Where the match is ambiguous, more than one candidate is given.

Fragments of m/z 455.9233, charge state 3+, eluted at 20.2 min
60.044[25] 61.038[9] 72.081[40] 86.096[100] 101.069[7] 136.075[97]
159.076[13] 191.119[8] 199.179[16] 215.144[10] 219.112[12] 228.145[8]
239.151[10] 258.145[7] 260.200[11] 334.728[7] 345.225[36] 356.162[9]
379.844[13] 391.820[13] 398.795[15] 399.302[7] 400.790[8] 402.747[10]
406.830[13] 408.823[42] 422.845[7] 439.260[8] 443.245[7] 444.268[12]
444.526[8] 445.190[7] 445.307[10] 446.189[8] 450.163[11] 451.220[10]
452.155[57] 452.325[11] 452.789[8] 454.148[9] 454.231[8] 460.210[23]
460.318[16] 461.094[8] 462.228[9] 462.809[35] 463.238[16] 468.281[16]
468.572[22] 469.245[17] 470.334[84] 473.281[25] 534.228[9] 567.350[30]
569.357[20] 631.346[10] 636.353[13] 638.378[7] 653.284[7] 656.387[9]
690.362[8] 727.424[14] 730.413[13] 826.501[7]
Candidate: VPGVTLYYQGLR
Match confidence: strong
Modifications: none | Formula: C64H100N16O17 | Calculated mass: 1364.7452 Da | Bonds covered: 4 of 11 | Neutral mass: 1364.748 Da
Identified fragments: 345.225 y3+, 473.281 y4+, 636.353 y5+, 567.350 b6+, 730.413 b7+, 258.145 internal-GVT, 468.281 internal-PGVTL, 631.346 internal-PGVTLY, 72.081 imm V, 86.096 imm L/I, 101.069 imm Q, 136.075 imm Y

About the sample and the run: Protein cleavage by trypsin. Note that fragmentation was by CID.